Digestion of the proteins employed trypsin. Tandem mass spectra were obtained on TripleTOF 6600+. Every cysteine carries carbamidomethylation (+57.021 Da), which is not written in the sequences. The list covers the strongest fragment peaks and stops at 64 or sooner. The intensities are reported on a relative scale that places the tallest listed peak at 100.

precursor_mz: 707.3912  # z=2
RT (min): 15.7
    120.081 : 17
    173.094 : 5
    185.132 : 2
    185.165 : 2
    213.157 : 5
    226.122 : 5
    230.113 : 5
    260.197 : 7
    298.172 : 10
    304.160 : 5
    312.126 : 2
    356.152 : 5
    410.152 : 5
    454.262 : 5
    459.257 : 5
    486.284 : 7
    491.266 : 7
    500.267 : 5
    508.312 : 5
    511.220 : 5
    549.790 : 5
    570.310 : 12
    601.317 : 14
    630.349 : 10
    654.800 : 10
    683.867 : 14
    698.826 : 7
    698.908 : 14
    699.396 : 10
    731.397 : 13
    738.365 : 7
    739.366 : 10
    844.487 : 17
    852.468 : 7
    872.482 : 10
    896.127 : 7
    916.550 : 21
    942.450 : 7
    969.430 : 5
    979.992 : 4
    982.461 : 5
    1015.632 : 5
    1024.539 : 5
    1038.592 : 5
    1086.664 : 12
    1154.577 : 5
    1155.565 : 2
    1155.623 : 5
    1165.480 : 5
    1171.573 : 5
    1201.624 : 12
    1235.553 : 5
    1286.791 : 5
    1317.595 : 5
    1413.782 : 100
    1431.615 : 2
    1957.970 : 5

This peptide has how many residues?
Residue count: 13.

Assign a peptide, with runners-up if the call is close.
LVYGHITGSPELK - near certain, 99%

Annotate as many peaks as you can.
parent 1413.782, y8 844.487, y11++ 601.317, y7 731.397, b5 570.310, y11 1201.624, y6 630.349, y2 260.197, y4 486.284, y9++ 491.266, b2 213.157, b11 1154.577, a2 185.165